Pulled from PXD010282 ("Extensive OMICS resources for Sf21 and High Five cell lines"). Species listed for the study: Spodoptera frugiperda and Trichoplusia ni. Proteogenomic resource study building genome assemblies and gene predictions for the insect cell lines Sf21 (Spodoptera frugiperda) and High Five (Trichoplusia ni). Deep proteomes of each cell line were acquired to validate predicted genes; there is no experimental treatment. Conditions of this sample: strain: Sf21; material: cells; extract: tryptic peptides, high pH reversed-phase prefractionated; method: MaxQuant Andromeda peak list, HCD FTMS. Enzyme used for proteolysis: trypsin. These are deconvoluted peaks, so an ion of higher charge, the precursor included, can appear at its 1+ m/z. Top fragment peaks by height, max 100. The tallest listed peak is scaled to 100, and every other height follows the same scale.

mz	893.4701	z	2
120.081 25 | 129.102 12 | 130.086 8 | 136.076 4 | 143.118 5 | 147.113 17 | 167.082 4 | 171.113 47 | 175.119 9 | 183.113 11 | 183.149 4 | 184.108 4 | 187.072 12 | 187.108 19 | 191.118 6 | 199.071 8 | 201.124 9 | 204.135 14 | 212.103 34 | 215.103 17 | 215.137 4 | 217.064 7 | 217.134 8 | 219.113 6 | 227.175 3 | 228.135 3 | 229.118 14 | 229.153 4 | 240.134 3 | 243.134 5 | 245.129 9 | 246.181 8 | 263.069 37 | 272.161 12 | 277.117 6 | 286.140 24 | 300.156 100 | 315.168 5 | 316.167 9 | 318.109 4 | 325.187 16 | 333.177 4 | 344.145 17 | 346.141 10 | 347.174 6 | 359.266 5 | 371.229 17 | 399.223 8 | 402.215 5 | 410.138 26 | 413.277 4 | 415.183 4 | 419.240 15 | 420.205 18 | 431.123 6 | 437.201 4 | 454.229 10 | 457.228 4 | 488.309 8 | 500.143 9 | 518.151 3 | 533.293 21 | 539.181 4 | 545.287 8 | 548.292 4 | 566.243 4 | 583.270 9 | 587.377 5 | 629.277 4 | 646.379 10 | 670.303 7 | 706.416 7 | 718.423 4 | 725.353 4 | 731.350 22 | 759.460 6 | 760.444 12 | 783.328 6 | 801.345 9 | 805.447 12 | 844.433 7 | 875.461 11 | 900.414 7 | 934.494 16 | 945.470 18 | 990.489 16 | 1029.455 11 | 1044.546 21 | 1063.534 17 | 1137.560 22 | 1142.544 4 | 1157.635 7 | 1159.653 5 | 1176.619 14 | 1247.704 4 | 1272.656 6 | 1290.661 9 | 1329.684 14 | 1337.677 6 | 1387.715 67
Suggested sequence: LGEVPNLEESMVELVK
Chance of being right: 99%
Modifications: none; Theoretical neutral mass: 1784.9230 Da; Backbone bonds with an ion: 14 of 15; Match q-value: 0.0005; Order taken from the database: L1-G2
Ions assigned:
y1: 147.11
y2: 246.18
y3: 359.27
y4: 488.31
y5: 587.38
y6: 718.42
y7: 805.45
y8: 934.49
y9: 1063.53
y10: 1176.62
y11: 1290.66
y12: 1387.72
b2: 171.11
b3: 300.16
b4: 399.22
y1-H2O: 129.10
y1-NH3: 130.09
y2-NH3: 229.15
y11-H2O: 1272.66
a2: 143.12
a3: 272.16
a4: 371.23
int GEV: 286.14
int PNL: 325.19
int PNLE: 454.23
int PNLEE: 583.27
int PNLEES: 670.30